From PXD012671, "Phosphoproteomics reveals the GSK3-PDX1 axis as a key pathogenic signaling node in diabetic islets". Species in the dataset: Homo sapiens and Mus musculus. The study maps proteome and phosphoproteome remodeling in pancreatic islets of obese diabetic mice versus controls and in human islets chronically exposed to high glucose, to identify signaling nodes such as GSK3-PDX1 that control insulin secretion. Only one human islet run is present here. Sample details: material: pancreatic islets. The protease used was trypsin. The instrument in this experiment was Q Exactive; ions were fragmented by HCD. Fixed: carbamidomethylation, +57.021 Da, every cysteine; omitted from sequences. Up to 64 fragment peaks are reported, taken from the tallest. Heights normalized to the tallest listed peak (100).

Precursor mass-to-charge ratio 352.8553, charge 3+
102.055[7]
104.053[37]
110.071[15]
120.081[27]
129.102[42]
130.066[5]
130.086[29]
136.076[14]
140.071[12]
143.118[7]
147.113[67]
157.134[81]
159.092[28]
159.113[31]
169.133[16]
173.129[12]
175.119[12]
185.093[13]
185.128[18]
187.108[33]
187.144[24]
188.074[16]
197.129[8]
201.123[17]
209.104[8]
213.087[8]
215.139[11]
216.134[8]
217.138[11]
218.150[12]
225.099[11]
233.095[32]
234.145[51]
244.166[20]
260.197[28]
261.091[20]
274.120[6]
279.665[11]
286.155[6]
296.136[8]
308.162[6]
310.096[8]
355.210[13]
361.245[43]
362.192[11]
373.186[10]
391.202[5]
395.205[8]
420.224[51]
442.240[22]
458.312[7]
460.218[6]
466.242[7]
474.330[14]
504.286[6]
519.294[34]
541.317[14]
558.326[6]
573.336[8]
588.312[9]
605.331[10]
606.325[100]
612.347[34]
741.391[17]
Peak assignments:
147.113 y1 +K
218.150 y2 +A
355.210 y3 +H
442.240 y4 +S
612.347 y6 +AV
741.391 y7 +E
185.128 b2 +AL
129.102 y1-18
130.086 y1-17
201.123 y2-17
362.192 y7-18^2
157.134 a2
296.136 int(SHA)
395.205 int(AVSH)
102.055 E immonium
104.053 M immonium
110.071 H immonium
Interpretation: ALMEAVSHAK
Confidence in the match: 99%
Cleavages seen: 7 of 9
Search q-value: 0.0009
Precursor neutral mass: 1055.544 Da